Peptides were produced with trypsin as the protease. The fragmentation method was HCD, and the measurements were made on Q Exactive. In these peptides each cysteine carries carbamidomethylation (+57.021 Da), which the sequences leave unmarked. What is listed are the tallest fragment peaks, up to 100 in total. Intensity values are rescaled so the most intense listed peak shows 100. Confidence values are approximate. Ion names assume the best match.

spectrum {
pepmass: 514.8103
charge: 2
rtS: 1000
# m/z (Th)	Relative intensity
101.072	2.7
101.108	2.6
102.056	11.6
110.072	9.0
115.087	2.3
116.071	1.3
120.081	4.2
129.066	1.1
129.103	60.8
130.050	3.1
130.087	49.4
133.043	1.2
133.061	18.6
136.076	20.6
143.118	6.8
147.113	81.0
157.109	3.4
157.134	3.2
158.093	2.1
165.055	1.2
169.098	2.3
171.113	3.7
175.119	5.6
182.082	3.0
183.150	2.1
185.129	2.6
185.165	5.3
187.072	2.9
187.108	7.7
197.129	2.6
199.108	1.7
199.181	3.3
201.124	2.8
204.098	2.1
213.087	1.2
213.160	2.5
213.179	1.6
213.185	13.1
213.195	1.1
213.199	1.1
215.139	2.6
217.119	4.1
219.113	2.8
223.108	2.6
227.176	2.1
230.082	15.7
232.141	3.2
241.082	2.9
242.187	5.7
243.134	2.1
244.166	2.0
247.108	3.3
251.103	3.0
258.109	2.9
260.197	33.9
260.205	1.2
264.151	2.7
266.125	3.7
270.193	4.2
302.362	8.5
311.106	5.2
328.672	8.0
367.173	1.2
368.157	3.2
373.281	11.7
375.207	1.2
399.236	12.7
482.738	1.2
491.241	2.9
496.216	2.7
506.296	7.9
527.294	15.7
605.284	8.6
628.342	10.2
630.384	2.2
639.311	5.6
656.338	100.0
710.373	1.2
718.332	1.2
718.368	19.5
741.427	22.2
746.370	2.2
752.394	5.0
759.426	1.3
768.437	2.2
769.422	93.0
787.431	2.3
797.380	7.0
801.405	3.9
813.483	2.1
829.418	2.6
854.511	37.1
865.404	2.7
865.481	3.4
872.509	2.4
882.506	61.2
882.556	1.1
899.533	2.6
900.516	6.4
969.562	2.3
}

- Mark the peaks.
  147.113 y1, 260.197 y2, 373.281 y3, 630.384 y5, 759.426 y6, 872.509 y7, 270.193 b2, 399.236 b3, 527.294 b4, 264.151 b4(2+), 656.338 b5, 328.672 b5(2+), 769.422 b6, 882.506 b7, 129.103 y1-18, 130.087 y1-17, 242.187 y2-18, 639.311 b5-17, 752.394 b6-17, 865.481 b7-17, 628.342 a5, 741.427 a6, 854.511 a7, 506.296 p-17(2+), 199.181 int LL-28, 215.139 int IE-28, 227.176 int LL, 243.134 int IE, 258.109 int EQ, 101.072 Q immonium, 101.108 K immonium, 102.056 E immonium

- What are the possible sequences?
  * RIEQELLK, 99%